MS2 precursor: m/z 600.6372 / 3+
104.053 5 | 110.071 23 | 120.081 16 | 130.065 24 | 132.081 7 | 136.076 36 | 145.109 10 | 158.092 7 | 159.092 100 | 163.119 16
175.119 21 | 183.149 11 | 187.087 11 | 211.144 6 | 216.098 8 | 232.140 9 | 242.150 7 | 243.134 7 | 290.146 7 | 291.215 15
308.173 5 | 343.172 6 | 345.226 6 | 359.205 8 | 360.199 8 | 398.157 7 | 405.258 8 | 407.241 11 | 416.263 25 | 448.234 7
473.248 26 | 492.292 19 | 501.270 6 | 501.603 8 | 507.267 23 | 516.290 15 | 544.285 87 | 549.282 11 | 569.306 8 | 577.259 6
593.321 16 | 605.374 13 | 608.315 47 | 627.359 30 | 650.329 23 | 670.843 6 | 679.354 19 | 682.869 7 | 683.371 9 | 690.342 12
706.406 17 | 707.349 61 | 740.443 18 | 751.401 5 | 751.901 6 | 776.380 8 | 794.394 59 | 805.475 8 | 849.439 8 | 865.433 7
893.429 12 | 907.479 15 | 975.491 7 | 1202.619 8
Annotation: 120.081 [imm. F] | 136.076 [imm. Y] | 145.109 [whole tag] | 158.092 [y1-NH3] | 159.092 [imm. W] | 175.119 [y1] | 232.140 [y2] | 343.172 [y3-NH3] | 359.205 [b2] | 360.199 [y3] | 473.248 [b3] | 507.267 [y4] | 516.290 [a4] | 544.285 [b4] | 608.315 [y5] | 679.354 [a5] | 707.349 [b5] | 776.380 [y6-H2O] | 794.394 [y6] | 865.433 [a6] | 893.429 [b6] | 907.479 [y7]
Peptide candidates:
  [iTRAQ4plex]-VDNAYWLWTFQGR, almost certain
Error: -0.8 ppm
Intensity explained: 56%
Bond coverage: 11 of 12
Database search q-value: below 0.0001
Protein: Eukaryotic translation initiation factor 3 subunit B (Eif3b, Q8JZQ9)
Protein's organism: Mus musculus
Residues whose order the peaks leave open: V1-D2

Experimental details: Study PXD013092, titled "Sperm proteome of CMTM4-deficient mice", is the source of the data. Organism of origin: Mus musculus. The sample: material: sperm; itraq mix: Cmtm4 knockout and wild type. The digesting enzyme was trypsin. The data come from Q Exactive.